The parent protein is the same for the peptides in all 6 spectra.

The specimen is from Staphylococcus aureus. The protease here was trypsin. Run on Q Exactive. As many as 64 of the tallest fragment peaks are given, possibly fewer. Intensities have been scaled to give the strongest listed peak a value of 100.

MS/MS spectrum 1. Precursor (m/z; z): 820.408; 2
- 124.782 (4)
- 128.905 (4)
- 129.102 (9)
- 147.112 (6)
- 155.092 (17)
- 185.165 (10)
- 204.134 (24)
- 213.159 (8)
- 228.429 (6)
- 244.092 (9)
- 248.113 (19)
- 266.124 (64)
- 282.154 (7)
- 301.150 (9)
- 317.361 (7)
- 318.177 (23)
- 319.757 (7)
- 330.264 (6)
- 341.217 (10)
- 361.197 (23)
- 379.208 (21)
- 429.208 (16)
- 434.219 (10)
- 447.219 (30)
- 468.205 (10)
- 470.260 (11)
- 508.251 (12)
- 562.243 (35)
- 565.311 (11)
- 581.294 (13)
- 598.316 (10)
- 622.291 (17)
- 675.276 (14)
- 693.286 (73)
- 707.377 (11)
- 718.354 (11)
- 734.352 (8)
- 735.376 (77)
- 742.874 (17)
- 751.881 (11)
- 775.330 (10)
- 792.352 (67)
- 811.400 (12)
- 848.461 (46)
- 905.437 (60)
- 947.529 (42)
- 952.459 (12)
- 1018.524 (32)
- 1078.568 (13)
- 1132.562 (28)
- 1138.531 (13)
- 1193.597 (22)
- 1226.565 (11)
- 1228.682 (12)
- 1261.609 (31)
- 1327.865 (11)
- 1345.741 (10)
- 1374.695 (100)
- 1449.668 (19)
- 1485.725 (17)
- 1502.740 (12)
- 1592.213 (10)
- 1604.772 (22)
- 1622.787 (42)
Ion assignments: 147.112 -> y1, 204.134 -> y2, 318.177 -> y3, 447.219 -> y4, 562.243 -> y5, 693.286 -> y6, 792.352 -> y7, 905.437 -> y8, 1018.524 -> y9, 1132.562 -> y10, 1261.609 -> y11, 1374.695 -> y12, 1502.740 -> y13, 751.881 -> y13(2+), 266.124 -> b2, 379.208 -> b3, 508.251 -> b4, 622.291 -> b5, 735.376 -> b6, 848.461 -> b7, 947.529 -> b8, 1078.568 -> b9, 1193.597 -> b10, 129.102 -> y1-H2O, 301.150 -> y3-NH3, 429.208 -> y4-H2O, 675.276 -> y6-H2O, 775.330 -> y7-NH3, 1485.725 -> y13-NH3, 742.874 -> y13-H2O(2+), 248.113 -> b2-H2O, 361.197 -> b3-H2O, 718.354 -> b6-NH3, 707.377 -> a6, 811.400 -> prec-H2O(2+), 185.165 -> internal IV-CO, 213.159 -> internal IV, 244.092 -> internal EN, 341.217 -> internal NII, 470.260 -> internal LENI
Likeliest peptide: HQLENIIVMDENGK
Assignment confidence: confident

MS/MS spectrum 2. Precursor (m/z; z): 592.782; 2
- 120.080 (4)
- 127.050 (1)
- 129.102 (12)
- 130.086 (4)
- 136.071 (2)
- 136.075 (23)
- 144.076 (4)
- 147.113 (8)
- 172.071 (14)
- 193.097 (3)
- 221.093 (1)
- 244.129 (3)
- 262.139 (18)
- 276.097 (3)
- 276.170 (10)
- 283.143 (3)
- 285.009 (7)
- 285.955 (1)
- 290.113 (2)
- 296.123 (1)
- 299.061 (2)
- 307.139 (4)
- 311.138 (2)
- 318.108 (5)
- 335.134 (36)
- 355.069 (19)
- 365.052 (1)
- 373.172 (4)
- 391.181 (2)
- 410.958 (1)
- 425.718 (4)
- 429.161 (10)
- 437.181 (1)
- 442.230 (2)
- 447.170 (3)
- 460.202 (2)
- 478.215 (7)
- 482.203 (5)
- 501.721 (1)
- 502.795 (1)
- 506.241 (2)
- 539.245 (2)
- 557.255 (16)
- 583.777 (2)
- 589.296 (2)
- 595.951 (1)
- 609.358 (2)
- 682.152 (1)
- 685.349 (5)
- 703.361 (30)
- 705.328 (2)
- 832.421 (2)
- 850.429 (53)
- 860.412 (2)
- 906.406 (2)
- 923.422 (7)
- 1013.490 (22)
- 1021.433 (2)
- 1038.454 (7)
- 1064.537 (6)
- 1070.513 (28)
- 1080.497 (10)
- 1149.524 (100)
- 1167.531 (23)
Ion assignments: 147.113 -> y1, 262.139 -> y2, 391.181 -> y3, 478.215 -> y4, 703.361 -> y6, 850.429 -> y7, 425.718 -> y7(2+), 1013.490 -> y8, 1070.513 -> y9, 172.071 -> b2, 335.134 -> b3, 482.203 -> b4, 923.422 -> b8, 1038.454 -> b9, 129.102 -> y1-H2O, 130.086 -> y1-NH3, 244.129 -> y2-H2O, 373.172 -> y3-H2O, 460.202 -> y4-H2O, 557.255 -> y5-H2O, 685.349 -> y6-H2O, 832.421 -> y7-H2O, 318.108 -> b3-NH3, 906.406 -> b8-NH3, 1021.433 -> b9-NH3, 144.076 -> a2, 307.139 -> a3, 583.777 -> prec-H2O(2+), 193.097 -> internal GY-CO, 221.093 -> internal GY, 276.170 -> internal FK, 283.143 -> internal YF-CO, 311.138 -> internal YF, 429.161 -> internal PSED, 442.230 -> internal KPSE, 120.080 -> immonium F, 136.075 -> immonium Y
Likeliest peptide: NGYFKPSEDK
Assignment confidence: confident

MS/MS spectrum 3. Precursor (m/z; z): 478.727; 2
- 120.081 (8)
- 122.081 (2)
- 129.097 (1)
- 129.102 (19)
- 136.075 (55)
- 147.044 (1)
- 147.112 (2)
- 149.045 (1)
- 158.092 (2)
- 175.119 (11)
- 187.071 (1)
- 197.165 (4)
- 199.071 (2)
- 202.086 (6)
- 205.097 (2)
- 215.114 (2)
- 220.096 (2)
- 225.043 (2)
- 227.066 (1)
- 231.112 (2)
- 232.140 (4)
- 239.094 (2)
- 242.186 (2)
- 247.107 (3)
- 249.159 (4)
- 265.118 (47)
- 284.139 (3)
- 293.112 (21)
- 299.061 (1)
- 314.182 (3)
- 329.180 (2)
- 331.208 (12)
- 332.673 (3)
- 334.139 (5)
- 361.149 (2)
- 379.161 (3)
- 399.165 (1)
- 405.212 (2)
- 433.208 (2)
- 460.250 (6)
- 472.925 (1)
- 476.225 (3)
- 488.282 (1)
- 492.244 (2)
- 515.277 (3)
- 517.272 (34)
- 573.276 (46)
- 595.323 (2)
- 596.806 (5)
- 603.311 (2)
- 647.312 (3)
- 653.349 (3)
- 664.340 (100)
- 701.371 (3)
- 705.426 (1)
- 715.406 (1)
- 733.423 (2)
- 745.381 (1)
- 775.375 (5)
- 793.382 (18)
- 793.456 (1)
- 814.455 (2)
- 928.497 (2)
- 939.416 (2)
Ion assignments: 175.119 -> y1, 232.140 -> y2, 331.208 -> y3, 460.250 -> y4, 517.272 -> y5, 664.340 -> y6, 332.673 -> y6(2+), 793.382 -> y7, 293.112 -> b2, 158.092 -> y1-NH3, 215.114 -> y2-NH3, 314.182 -> y3-NH3, 647.312 -> y6-NH3, 775.375 -> y7-H2O, 265.118 -> a2, 187.071 -> internal GE, 205.097 -> internal FG, 334.139 -> internal EFG, 433.208 -> internal FGEV, 120.081 -> immonium F, 136.075 -> immonium Y
Likeliest peptide: YEFGEVGR
Assignment confidence: confident

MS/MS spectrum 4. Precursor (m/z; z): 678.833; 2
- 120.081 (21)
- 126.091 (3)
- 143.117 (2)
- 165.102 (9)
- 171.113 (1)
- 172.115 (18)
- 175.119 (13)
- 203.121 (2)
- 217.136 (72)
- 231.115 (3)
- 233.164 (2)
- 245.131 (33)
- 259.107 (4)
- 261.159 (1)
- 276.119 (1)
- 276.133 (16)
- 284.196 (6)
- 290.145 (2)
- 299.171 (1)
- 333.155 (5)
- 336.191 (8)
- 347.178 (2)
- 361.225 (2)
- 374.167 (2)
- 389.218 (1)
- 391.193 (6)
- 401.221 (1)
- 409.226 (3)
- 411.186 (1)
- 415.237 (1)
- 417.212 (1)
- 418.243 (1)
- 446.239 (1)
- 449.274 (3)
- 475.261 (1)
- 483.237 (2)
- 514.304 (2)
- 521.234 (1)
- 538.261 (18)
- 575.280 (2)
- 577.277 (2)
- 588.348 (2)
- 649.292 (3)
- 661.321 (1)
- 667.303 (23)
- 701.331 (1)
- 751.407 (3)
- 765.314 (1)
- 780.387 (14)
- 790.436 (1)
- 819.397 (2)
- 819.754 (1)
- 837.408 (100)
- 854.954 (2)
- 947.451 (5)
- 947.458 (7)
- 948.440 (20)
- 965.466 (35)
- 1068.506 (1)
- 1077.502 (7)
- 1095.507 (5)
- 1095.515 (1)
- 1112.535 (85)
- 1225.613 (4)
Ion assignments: 175.119 -> y1, 290.145 -> y2, 391.193 -> y3, 538.261 -> y4, 667.303 -> y5, 780.387 -> y6, 837.408 -> y7, 965.466 -> y8, 483.237 -> y8(2+), 1112.535 -> y9, 1225.613 -> y10, 245.131 -> b2, 577.277 -> b5, 819.397 -> b7, 374.167 -> y3-NH3, 521.234 -> y4-NH3, 649.292 -> y5-H2O, 947.458 -> y8-H2O, 948.440 -> y8-NH3, 1095.507 -> y9-NH3, 217.136 -> a2, 143.117 -> internal GL-CO, 171.113 -> internal GL, 233.164 -> internal IF-CO, 261.159 -> internal IF, 276.133 -> internal FQ, 299.171 -> internal QGL, 333.155 -> internal FQG, 389.218 -> internal IFQ, 446.239 -> internal IFQG, 120.081 -> immonium F
Likeliest peptide: MIFQGLEFTDR
Assignment confidence: confident
Apparently also in the isolation window: LVDMNQIETGAIYIQATR (3+, m/z 679.35): 475.261 -> y4, 588.348 -> y5, 701.331 -> b6, 751.407 -> y6

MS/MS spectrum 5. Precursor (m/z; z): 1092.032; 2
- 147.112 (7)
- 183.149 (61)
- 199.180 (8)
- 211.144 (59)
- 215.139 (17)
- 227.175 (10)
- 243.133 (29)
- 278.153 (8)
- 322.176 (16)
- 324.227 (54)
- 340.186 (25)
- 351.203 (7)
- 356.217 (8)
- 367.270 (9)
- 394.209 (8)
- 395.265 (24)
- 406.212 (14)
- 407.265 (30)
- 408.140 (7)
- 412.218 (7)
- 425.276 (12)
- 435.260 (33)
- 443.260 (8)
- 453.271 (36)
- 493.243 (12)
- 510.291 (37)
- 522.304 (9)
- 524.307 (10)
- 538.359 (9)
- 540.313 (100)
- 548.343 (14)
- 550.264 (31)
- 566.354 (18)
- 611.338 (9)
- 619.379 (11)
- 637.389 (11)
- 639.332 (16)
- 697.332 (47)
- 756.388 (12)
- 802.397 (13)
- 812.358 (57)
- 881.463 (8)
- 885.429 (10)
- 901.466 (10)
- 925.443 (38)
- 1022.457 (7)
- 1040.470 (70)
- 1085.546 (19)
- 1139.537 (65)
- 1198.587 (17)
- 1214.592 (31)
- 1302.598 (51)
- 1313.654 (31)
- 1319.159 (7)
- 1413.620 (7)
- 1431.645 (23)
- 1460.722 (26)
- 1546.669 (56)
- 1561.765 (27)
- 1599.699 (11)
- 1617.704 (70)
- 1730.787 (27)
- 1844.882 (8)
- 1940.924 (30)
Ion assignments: 147.112 -> y1, 278.153 -> y2, 406.212 -> y4, 493.243 -> y5, 550.264 -> y6, 697.332 -> y7, 812.358 -> y8, 925.443 -> y9, 1040.470 -> y10, 1139.537 -> y11, 1302.598 -> y12, 1431.645 -> y13, 1546.669 -> y14, 1617.704 -> y15, 1730.787 -> y16, 1940.924 -> y18, 243.133 -> b2, 340.186 -> b3, 453.271 -> b4, 566.354 -> b5, 637.389 -> b6, 881.463 -> b8, 1022.457 -> y10-H2O, 1599.699 -> y15-H2O, 322.176 -> b3-H2O, 435.260 -> b4-H2O, 548.343 -> b5-H2O, 619.379 -> b6-H2O, 215.139 -> a2, 425.276 -> a4, 538.359 -> a5, 183.149 -> internal LP-CO, 199.180 -> internal IL-CO, 211.144 -> internal LP, 227.175 -> internal IL, 324.227 -> internal LPI, 395.265 -> internal PILA, 408.140 -> internal DEY, 510.291 -> internal PILAD, 639.332 -> internal PILADE
Likeliest peptide: ELPILADEYVDIDFGSGAMK
Assignment confidence: confident

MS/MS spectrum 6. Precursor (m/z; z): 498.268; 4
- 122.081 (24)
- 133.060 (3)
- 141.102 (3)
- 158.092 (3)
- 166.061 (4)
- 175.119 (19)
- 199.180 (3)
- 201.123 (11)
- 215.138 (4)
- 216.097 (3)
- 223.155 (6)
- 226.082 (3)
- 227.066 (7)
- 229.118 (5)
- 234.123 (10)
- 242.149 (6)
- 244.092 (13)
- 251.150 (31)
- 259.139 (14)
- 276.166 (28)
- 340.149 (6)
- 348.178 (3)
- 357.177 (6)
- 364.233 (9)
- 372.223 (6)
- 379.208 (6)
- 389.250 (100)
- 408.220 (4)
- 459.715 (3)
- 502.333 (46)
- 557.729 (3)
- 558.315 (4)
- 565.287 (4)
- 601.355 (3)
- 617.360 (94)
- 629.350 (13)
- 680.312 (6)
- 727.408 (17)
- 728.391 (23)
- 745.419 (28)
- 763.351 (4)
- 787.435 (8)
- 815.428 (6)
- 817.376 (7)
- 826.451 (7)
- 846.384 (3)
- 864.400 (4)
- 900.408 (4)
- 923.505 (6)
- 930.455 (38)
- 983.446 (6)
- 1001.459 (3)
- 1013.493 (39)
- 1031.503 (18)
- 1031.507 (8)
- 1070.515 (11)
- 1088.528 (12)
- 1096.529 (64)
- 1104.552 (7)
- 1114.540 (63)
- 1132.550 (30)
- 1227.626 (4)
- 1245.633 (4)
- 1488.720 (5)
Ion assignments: 175.119 -> y1, 276.166 -> y2, 389.250 -> y3, 502.333 -> y4, 617.360 -> y5, 745.419 -> y6, 251.150 -> b2, 364.233 -> b3, 558.315 -> b5, 629.350 -> b6, 815.428 -> b7, 408.220 -> b7(2+), 930.455 -> b8, 1031.507 -> b9, 1132.550 -> b10, 1245.633 -> b11, 1488.720 -> b13, 158.092 -> y1-NH3, 259.139 -> y2-NH3, 372.223 -> y3-NH3, 727.408 -> y6-H2O, 728.391 -> y6-NH3, 1013.493 -> b9-H2O, 1114.540 -> b10-H2O, 1227.626 -> b11-H2O, 223.155 -> a2, 601.355 -> a6, 787.435 -> a7, 1104.552 -> a10, 201.123 -> internal DI-CO, 215.138 -> internal TL, 216.097 -> internal QD-CO, 229.118 -> internal DI, 242.149 -> internal LQ, 244.092 -> internal QD, 357.177 -> internal LQD, 379.208 -> internal LGHA
Likeliest peptide: LHLGHAWDTTLQDIITR
Assignment confidence: confident

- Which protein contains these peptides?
  Valine--tRNA ligase (valS, Q931Q1).

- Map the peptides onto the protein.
  NGYFKPSEDK (23-32), LHLGHAWDTTLQDIITR (50-66), ELPILADEYVDIDFGSGAMK (253-272), HQLENIIVMDENGK (288-301), MIFQGLEFTDR (491-501), YEFGEVGR (625-632).

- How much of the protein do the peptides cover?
  In residues: 80 of 876, or 9%.